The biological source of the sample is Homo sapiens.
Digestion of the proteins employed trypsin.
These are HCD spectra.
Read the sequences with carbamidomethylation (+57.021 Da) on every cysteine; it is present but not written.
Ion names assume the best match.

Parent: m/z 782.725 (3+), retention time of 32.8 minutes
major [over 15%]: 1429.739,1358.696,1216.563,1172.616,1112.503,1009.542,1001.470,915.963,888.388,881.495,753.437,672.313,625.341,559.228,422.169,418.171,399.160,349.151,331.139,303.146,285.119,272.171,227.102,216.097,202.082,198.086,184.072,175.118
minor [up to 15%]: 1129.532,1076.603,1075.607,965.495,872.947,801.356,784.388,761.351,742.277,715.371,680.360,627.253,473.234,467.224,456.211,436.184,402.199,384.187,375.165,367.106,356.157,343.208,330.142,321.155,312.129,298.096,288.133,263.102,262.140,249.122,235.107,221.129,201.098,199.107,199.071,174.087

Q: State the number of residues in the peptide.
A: 21 residues long.

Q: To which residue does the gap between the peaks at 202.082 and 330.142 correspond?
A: Observed difference: 128.060. Matching residue: glutamine (Q). Residue mass: 128.059.

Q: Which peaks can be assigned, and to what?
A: 175.12 -> y1, 272.17 -> y2, 343.21 -> y3, 625.34 -> y6, 753.44 -> y7, 881.50 -> y8, 1009.54 -> y9, 1172.62 -> y10, 1358.70 -> y11, 1429.74 -> y12, 715.37 -> y12++, 915.96 -> y16++, 965.50 -> y17++, 202.08 -> b2, 330.14 -> b3, 184.07 -> b2-H2O, 312.13 -> b3-H2O, 399.16 -> b4-H2O, 174.09 -> a2, 198.09 -> internal SQ-H2O, 216.10 -> internal SQ, 402.20 -> internal SQSV

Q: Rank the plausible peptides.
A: [+43.0058]-ASQSVSSNLAWYQQKPGQAPR (prob. 0.99)

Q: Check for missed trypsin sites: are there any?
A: Zero missed sites.

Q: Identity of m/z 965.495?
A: The annotation at m/z 965.495 is y17++, which stands for the last 17 residues (VSSNLAWYQQKPGQAPR), charge 2+.